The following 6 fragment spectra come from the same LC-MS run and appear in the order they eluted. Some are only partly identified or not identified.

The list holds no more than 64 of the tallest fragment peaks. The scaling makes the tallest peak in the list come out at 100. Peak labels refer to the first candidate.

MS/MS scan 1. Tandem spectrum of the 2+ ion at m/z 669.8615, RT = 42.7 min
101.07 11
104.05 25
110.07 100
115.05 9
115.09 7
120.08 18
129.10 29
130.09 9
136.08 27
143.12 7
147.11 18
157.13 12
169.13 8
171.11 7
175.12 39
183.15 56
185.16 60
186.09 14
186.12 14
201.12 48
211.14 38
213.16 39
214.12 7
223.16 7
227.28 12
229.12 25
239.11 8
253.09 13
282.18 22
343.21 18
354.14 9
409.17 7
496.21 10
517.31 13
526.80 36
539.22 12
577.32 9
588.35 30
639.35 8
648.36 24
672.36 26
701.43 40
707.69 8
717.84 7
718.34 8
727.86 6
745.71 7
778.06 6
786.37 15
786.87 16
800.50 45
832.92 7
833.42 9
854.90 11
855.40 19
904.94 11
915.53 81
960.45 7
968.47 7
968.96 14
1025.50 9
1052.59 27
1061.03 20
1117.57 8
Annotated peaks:
110.07: imm H
115.05: b1
175.12: y1
186.09: b2
354.14: internal THD
517.31: y5
526.80: y10^2+
539.22: b5
577.32: y11^2+
588.35: y6
701.43: y7
800.50: y8
915.53: y9
1052.59: y10
Candidate: [+43.0058]-AATHDVLAGLTAR (confidence 80%)

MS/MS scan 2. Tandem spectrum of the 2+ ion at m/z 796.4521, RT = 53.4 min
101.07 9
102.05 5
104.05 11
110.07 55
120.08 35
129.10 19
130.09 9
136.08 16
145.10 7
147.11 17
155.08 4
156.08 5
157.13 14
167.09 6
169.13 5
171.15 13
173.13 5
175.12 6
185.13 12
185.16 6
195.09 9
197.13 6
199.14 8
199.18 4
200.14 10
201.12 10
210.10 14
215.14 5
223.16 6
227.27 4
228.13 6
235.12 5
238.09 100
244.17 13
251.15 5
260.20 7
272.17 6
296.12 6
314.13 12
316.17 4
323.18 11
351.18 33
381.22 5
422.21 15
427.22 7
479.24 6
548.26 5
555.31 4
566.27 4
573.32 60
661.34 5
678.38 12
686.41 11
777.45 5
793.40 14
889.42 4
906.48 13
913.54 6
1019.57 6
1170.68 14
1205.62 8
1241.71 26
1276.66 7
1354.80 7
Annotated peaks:
102.05: imm E
110.07: imm H
129.10: y1-H2O
130.09: y1-NH3
147.11: y1
157.13: internal IA-CO
173.13: internal SI-CO
185.13: internal IA
200.14: internal IN-CO
201.12: internal SI
210.10: a2
223.16: internal HI-CO
228.13: internal IN
238.09: b2
251.15: internal HI
260.20: y2
296.12: internal PSE-H2O
314.13: internal PSE
323.18: a3
351.18: b3
422.21: b4
427.22: internal LPSE
479.24: b5
548.26: b6-H2O
555.31: y5-H2O
566.27: b6
573.32: y5
661.34: b7-H2O
686.41: y6
793.40: b8
906.48: b9
913.54: y8
1019.57: b10
1170.68: y11
1241.71: y12
1354.80: y13
Candidate: [+43.0058]-GHIAGSINLLPSEIK (confidence 85%)
Molecular formula: C70H118N20O22; Error: +10.5 ppm

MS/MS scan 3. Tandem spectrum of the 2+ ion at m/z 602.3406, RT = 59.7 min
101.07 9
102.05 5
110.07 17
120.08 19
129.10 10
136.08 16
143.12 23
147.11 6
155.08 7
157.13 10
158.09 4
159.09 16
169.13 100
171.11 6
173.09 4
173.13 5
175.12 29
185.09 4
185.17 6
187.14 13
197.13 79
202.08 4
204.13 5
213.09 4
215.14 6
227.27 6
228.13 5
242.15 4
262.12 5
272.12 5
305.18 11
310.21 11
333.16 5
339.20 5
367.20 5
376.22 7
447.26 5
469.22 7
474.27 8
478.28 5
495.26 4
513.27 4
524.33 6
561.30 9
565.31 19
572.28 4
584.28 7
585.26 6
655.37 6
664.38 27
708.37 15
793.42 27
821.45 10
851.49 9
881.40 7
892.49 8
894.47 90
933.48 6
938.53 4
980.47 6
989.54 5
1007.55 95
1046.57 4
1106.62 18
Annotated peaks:
102.05: imm E
120.08: imm F
158.09: y1-NH3
169.13: a2
175.12: y1
187.14: internal IT-CO
197.13: b2
215.14: internal IT
310.21: b3
478.28: y4
565.31: y5
664.38: y6
793.42: y7
894.47: y8
989.54: y9-H2O
1007.55: y9
1106.62: y10
Candidate: PVITEVSGFVR (confidence 99%)
Molecular formula: C55H90N14O16; Error: +0.6 ppm

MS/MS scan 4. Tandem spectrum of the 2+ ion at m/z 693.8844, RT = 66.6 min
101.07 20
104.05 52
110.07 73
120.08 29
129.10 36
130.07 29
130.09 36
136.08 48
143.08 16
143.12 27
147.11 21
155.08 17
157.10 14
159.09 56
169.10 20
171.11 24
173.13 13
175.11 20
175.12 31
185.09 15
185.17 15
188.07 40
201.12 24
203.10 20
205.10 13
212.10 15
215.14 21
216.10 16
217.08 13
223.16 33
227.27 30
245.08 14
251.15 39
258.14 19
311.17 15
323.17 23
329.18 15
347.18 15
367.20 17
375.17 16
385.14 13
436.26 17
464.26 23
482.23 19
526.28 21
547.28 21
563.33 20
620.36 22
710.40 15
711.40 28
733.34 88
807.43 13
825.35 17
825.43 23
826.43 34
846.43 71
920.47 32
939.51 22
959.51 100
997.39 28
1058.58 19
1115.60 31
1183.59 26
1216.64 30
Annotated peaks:
143.12: a2
159.09: imm W
171.11: b2
175.12: y1
258.14: internal TGV
311.17: b4-H2O
329.18: b4
547.28: y3
733.34: y5
846.43: y6
959.51: y7
1058.58: y8
1115.60: y9
1216.64: y10
Candidate: VATGVLLGEWWR (confidence 99%)
Molecular formula: C66H99N17O16; Error: +6.3 ppm

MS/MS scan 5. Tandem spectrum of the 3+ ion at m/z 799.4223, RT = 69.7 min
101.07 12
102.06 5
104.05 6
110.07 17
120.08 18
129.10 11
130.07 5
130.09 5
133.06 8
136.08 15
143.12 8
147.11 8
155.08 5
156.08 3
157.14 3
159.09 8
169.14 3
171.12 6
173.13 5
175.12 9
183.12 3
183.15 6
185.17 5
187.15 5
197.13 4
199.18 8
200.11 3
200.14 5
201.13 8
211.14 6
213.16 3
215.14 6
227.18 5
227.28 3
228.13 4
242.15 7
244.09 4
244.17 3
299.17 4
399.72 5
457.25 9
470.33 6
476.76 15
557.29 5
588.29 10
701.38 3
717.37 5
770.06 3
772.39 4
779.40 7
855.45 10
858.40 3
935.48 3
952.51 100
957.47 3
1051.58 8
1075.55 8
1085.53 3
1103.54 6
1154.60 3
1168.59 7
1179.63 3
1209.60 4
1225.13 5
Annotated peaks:
101.07: imm Q
102.06: imm E
104.05: imm M
143.12: internal VA-CO
155.08: internal PG
171.12: internal VA
173.13: internal TV-CO
175.12: y1
183.12: internal TV-H2O
183.15: internal PL-CO
187.15: a2
197.13: b2-H2O
200.14: internal QV-CO
201.13: internal TV
211.14: internal PL
215.14: b2
228.13: internal QV
242.15: internal LQ
244.09: internal EN
299.17: internal GLQ
399.72: y8^2+
457.25: y5
476.76: y10^2+
557.29: b5
588.29: y6
701.38: y7
855.45: y9
858.40: b8-H2O
935.48: y10-NH3
952.51: y10
957.47: b9-H2O
1051.58: y11
1075.55: a11
1085.53: b11-H2O
1103.54: b11
1179.63: y12
Candidate: LTENVSMTVAGLQVPGPLMGGPAR as its M+1 isotope (confidence 99%)
Molecular formula: C103H175N29O32S2

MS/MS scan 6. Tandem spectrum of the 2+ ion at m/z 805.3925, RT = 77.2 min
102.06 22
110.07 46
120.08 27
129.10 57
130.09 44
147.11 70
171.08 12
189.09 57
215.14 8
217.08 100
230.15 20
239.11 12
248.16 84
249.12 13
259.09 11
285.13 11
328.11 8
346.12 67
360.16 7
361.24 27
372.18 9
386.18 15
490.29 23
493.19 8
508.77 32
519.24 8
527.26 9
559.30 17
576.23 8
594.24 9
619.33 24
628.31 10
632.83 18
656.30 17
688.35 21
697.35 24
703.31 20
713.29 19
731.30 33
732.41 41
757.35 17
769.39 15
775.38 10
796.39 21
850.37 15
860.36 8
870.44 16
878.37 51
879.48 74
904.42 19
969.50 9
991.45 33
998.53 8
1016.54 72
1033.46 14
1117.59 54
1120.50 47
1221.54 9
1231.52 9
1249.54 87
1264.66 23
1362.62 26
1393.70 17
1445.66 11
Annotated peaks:
102.06: imm E
110.07: imm H
120.08: imm F
129.10: y1-H2O
130.09: y1-NH3
147.11: y1
189.09: a2
215.14: internal LT
217.08: b2
230.15: y2-H2O
239.11: internal TH
248.16: y2
249.12: internal FT
259.09: internal EE
285.13: internal HF
328.11: b3-H2O
346.12: b3
361.24: y3
372.18: internal LEE
386.18: internal FTH
490.29: y4
493.19: b4
508.77: y8^2+
519.24: internal FLEE
527.26: internal HFLE
559.30: y9^2+
576.23: b5-H2O
594.24: b5
619.33: y5
632.83: y10^2+
688.35: y11-H2O^2+
697.35: y11^2+
703.31: a6
713.29: b6-H2O
731.30: b6
732.41: y6
796.39: parent-H2O^2+
850.37: a7
860.36: b7-H2O
878.37: b7
879.48: y7
991.45: b8
998.53: y8-H2O
1016.54: y8
1117.59: y9
1120.50: b9
1221.54: a10
1231.52: b10-H2O
1249.54: b10
1264.66: y10
1362.62: b11
1393.70: y11
1445.66: b12-H2O
Candidate: SEEFTHFLEELTK (confidence 99%)
Molecular formula: C73H108N16O25; Error: +2.0 ppm

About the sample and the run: Proteins were subjected to digestion with trypsin. The method of fragmentation was HCD.